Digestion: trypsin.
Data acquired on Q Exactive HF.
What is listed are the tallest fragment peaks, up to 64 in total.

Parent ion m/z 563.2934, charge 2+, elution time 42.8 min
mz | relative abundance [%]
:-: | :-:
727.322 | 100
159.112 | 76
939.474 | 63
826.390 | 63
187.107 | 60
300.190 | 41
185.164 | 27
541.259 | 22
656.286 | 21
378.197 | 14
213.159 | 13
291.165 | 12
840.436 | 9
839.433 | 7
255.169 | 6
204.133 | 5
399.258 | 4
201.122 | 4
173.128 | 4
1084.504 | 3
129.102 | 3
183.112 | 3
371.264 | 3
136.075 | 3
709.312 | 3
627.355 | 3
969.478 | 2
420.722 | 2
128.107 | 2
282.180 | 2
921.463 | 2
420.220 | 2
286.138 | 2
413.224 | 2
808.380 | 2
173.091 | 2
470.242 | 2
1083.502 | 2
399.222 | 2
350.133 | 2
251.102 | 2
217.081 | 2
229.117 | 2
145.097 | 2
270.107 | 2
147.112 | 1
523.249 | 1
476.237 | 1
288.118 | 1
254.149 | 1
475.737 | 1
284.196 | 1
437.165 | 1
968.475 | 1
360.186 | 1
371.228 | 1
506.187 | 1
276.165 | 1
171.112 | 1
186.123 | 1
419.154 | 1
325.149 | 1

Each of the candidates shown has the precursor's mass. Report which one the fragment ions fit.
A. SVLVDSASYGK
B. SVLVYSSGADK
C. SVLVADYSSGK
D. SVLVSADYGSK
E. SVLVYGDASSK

C = SVLVADYSSGK.

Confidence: secure
Peaks accounted for: 147.112 y1; 204.133 y2; 291.165 y3; 378.197 y4; 541.259 y5; 656.286 y6; 727.322 y7; 826.390 y8; 939.474 y9; 470.242 y9²⁺; 187.107 b2; 300.190 b3; 399.258 b4; 129.102 y1-H2O; 186.123 y2-H2O; 360.186 y4-H2O; 523.249 y5-H2O; 709.312 y7-H2O; 808.380 y8-H2O; 921.463 y9-H2O; 282.180 b3-H2O; 159.112 a2; 371.264 a4; 171.112 internal VA; 185.164 internal VL-CO; 213.159 internal VL; 251.102 internal YS; 284.196 internal LVA; 286.138 internal VAD; 350.133 internal ADY; 399.222 internal LVAD; 437.165 internal ADYS; 136.075 imm(Y)